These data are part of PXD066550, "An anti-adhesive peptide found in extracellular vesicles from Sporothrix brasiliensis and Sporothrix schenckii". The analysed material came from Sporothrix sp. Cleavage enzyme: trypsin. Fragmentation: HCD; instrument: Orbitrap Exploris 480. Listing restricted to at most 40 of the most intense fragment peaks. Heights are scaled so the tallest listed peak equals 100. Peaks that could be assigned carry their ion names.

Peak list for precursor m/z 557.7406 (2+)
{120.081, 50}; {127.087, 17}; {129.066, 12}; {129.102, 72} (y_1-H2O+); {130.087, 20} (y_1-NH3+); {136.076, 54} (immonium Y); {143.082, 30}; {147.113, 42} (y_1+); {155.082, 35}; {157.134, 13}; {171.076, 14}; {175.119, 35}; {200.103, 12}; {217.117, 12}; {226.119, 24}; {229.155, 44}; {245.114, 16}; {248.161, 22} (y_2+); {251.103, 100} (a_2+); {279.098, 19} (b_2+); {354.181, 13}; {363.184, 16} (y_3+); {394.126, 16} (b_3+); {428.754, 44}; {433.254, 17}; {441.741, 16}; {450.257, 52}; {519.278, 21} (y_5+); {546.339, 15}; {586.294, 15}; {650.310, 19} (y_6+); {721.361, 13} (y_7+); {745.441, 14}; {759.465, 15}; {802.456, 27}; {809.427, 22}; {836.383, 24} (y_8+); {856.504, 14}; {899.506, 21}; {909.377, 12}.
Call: DYDAMGVDTK (almost certain)
Modifications: none
Elemental formula: C46H71N11O19S
Intensity explained: 42%
Observed mass: 1113.467 Da